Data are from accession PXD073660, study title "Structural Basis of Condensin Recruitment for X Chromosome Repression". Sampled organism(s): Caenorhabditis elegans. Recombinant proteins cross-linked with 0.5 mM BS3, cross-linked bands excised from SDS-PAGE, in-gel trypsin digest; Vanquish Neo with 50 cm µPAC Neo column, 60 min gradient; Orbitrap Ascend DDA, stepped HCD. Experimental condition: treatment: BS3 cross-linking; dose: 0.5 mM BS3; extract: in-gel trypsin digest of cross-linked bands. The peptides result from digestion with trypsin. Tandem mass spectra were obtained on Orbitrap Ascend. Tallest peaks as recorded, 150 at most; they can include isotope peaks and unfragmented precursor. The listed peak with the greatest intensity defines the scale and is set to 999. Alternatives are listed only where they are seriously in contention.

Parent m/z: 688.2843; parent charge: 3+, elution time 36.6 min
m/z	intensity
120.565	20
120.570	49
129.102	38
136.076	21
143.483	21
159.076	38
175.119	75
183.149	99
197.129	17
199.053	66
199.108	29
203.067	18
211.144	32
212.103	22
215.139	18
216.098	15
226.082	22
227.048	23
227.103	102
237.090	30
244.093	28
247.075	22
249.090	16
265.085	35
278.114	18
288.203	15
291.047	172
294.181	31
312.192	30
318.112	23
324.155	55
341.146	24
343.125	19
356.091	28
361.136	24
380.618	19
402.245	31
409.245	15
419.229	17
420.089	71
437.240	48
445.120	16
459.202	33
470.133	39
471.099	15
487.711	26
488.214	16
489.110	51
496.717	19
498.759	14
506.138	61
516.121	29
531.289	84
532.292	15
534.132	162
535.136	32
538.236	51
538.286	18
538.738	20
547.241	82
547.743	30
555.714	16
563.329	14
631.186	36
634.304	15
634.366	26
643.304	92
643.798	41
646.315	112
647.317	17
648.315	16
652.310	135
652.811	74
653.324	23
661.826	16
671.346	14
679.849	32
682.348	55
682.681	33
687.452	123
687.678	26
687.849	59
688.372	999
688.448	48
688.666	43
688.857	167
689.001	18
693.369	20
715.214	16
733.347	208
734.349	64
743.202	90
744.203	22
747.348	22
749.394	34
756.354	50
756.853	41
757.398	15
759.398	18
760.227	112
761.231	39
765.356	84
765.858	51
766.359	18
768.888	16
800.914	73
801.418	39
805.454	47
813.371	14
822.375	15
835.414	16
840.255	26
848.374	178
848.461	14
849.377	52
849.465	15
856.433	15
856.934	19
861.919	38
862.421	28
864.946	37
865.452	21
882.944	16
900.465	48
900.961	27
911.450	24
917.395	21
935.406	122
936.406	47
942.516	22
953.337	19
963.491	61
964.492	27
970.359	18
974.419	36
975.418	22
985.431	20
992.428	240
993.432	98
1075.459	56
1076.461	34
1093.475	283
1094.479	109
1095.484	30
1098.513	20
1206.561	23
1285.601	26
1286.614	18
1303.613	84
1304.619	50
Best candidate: C[Pyro-carbamidomethyl]M[Oxidation]ENPEPITGSDSDENLR (confidence 90%)
Mods: cyclised carbamidomethylation on C1 and oxidation on M2
Theoretical neutral mass: 2061.8256 Da
Error: +2.7 ppm
Species: Caenorhabditis elegans
Observed mass: 2061.831 Da
Order taken from the database: C1-M2
Assigned peaks: 159.076 is int TG | 175.119 is y1 | 183.149 is int PI-28 | 197.129 is int IT-18 | 199.108 is int PE-28 | 203.067 is int SD | 211.144 is int PI | 212.103 is int NP | 215.139 is int IT | 216.098 is int EN-28 | 226.082 is int EN-18 | 227.048 is b2-64 | 227.103 is int PE | 244.093 is int EN | 288.203 is y2 | 291.047 is b2 | 294.181 is int PIT-18 | 312.192 is int PIT | 324.155 is int PEP | 341.146 is int ENP | 356.091 is b3-64 | 361.136 is int TGSD | 402.245 is y3 | 420.089 is b3 | 437.240 is int PEPI | 459.202 is y8-18^2 | 470.133 is b4-64 | 487.711 is y9-18^2 | 488.214 is y9-18^2+i | 496.717 is y9^2 | 506.138 is a4 | 516.121 is b4-18 | 531.289 is y4 | 532.292 is y4+i | 534.132 is b4 | 535.136 is b4+i | 538.236 is y10-18^2 | 538.286 is int PEPIT | 538.738 is y10-18^2+i | 547.241 is y10^2 | 547.743 is y10^2+i | 631.186 is b5 | 643.304 is y12-18^2 | 643.798 is y12-17^2 | 646.315 is y5 | 647.317 is y5+i | 652.310 is y12^2 | 652.811 is y12^2+i | 733.347 is y6 | 734.349 is y6+i | 743.202 is b6-17 | 744.203 is b6-17+i | 756.354 is y14-18^2 | 756.853 is y14-18^2+i | 760.227 is b6 | 761.231 is b6+i | 765.356 is y14^2 | 765.858 is y14^2+i | 766.359 is y14^2+2i | 813.371 is y15-18^2 | 822.375 is y15^2 | 840.255 is b7-17 | 848.374 is y7 | 849.377 is y7+i | 917.395 is y8-18 | 935.406 is y8 | 936.406 is y8+i | 953.337 is b8-17 | 970.359 is b8 | 974.419 is y9-18 | 975.418 is y9-18+i | 992.428 is y9 | 993.432 is y9+i | 1075.459 is y10-18 | 1076.461 is y10-18+i | 1093.475 is y10 | 1094.479 is y10+i | 1095.484 is y10+2i | 1206.561 is y11 | 1285.601 is y12-18 | 1286.614 is y12-18+i | 1303.613 is y12 | 1304.619 is y12+i